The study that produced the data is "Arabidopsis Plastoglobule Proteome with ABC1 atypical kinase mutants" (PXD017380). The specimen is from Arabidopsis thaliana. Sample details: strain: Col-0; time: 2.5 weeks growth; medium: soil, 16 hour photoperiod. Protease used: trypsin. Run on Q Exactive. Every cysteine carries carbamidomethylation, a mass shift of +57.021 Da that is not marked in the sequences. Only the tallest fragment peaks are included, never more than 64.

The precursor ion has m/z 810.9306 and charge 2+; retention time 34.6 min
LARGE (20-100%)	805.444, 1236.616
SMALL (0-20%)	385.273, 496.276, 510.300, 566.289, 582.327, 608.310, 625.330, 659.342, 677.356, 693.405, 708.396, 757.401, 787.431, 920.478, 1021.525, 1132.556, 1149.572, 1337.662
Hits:
- GLLTSQTDPPTSIYK (prob. 99%)
PTMs: none
Chemical formula: C72H117N17O25
Precursor error: +3.7 ppm
Bond coverage: 8 of 14
Measured neutral mass: 1619.847 Da
Order not fixed by the main ion series: G1-L3, P10-T11, S12-K15
Fragment matches:
496.276 int(PPTSI)
510.300 y4+
566.289 y10-H2O++
582.327 b6-H2O+
659.342 int(PPTSIY)
708.396 y6+
787.431 y7-H2O+
805.444 y7+
920.478 y8+
1021.525 y9+
1132.556 y10-NH3+
1149.572 y10+
1236.616 y11+
1337.662 y12+